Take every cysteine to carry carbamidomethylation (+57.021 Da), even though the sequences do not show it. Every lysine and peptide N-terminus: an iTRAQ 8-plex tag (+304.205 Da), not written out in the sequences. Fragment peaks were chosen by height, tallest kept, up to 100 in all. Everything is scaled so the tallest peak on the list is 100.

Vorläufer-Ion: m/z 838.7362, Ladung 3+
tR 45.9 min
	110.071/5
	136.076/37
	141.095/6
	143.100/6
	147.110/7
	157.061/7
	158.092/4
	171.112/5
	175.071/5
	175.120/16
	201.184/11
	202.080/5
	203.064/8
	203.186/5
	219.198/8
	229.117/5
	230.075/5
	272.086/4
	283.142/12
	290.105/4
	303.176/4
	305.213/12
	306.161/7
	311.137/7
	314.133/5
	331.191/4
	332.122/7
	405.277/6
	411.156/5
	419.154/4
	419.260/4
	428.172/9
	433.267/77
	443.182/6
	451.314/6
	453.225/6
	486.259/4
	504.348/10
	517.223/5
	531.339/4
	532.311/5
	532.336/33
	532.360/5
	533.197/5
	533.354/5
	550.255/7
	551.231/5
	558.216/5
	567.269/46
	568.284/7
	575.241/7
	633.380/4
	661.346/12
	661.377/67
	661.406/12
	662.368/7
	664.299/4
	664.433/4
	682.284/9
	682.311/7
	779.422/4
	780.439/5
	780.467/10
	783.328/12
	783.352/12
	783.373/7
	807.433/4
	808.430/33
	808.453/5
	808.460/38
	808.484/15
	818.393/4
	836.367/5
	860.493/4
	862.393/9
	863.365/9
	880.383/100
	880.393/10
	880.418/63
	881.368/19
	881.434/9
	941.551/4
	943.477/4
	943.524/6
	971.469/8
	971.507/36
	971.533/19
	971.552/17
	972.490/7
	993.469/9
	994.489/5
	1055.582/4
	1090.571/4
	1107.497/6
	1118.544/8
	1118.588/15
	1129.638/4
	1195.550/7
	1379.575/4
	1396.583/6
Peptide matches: {"QVEFYFSDSNLPTDNFMR": "almost certain, 99%"}
Modifications: only the fixed ones
Calculated monoisotopic mass: 2513.1840 Da
Error: +1.1 ppm
Matched intensity: 40%
Cleavages seen: 14 of 17
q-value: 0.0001
Organism: Arachis hypogaea
Order taken from the database: S7-N10
Peak assignments: 175.120 y1, 306.161 y2, 453.225 y3, 567.269 y4, 682.311 y5, 783.352 y6, 880.393 y7, 993.469 y8, 433.267 b1, 532.336 b2, 661.377 b3, 808.453 b4, 971.507 b5, 1118.588 b6, 158.092 y1-NH3, 664.299 y5-H2O, 862.393 y7-H2O, 863.365 y7-NH3, 1379.575 y12-NH3, 405.277 a1, 504.348 a2, 633.380 a3, 314.133 int. PTD, 428.172 int. PTDN, 575.241 int. PTDNF, 136.076 immonium Y, 305.213 cleaved tag

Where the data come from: The sample was obtained from Arachis hypogaea. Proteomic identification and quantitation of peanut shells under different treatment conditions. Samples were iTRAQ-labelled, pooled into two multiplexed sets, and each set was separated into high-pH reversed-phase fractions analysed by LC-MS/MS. The sample: run type: fraction series; material: shell; extract: high-pH reversed-phase peptide fraction; itraq channels: mixed treatment conditions. Proteolysis was carried out with trypsin. Data acquired on TripleTOF 5600.